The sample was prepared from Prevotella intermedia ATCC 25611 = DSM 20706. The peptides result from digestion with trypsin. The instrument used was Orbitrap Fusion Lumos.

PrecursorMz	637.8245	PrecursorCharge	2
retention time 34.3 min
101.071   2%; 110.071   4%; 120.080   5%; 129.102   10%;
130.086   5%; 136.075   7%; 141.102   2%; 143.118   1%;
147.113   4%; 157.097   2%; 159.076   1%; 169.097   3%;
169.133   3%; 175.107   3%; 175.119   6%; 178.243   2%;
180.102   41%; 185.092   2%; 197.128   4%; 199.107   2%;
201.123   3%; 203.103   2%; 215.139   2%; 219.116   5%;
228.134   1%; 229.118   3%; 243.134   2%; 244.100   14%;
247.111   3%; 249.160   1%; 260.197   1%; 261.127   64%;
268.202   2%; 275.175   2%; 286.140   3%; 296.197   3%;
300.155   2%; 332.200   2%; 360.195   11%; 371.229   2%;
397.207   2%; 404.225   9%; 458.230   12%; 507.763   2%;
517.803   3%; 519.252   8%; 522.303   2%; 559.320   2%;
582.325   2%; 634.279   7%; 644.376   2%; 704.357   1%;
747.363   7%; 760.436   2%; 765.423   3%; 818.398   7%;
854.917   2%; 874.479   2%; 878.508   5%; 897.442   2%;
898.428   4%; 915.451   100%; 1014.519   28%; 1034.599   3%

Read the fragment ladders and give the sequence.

Precursor m/z 637.8245, charge 2+, neutral mass 1273.634 Da.

y series read C-terminus first; origin at water plus a proton (19.018):
y1 175.119: +156.101 = R
y3 404.225: +229.106 = possibly Q + T
y4 519.252: +115.027 = D
y5 634.279: +115.027 = D
y6 747.363: +113.084 = L/I
y7 818.398: +71.035 = A
y8 915.451: +97.053 = P
y9 1014.519: +99.068 = V
The gap from the last y ion to the whole peptide (MH+) is 260.12, which corresponds to possibly L/I + M(+15.99), or P + Y

From the N-terminus, the b series, with one proton (1.007) as its origin:
b2 261.127: +260.120 = possibly L/I + M(+15.99), or P + Y
b3 360.195: +99.068 = V

Putting the steps together: [gap 260.120]VPALDD[gap 229.106]R. This is not a full sequence. I and L are not distinguished.

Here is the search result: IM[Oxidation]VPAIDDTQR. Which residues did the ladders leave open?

Gap 260.120 -> IM[Oxidation] (260.119)
Gap 229.106 -> TQ (229.106)
The peptide's calculated mass is 1273.634 Da.

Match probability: 99%
Peak assignments: {"y(1)": 175.119, "y(3)": 404.225, "y(4)": 519.252, "y(5)": 634.279, "y(6)": 747.363, "y(7)": 818.398, "y(8)": 915.451, "y(8)^2": 458.230, "y(9)": 1014.519, "y(9)^2": 507.763, "b(2)": 261.127, "b(3)": 360.195, "y(8)-H2O": 897.442, "y(8)-NH3": 898.428, "b(2)-CH4SO": 197.128, "b(3)-CH4SO": 296.197, "a(3)": 332.200, "internal-PA-CO": 141.102, "internal-PA": 169.097, "internal-ID-CO": 201.123, "internal-M[Oxidation]V-CO": 219.116, "internal-ID": 229.118, "internal-M[Oxidation]V": 247.111, "internal-AID": 300.155, "internal-PAID": 397.207, "Imm-Q": 101.071}